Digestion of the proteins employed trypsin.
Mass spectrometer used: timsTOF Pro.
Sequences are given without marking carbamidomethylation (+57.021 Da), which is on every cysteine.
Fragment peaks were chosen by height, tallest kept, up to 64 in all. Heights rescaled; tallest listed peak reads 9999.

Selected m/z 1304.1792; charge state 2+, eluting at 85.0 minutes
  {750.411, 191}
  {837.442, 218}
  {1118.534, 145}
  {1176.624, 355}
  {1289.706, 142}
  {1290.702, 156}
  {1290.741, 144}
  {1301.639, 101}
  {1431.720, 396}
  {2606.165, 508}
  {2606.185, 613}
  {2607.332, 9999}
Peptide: RRGLYLQMASLTVSGHQNHSVPR (60%)
Measured neutral mass: 2606.344 Da
Peak annotations: 1431.720: y13 | 1176.624: b10 | 837.442: y7 | 1290.702: b11 isotope | 1118.534: y10 | 1289.706: b11 | 1301.639: y12-NH3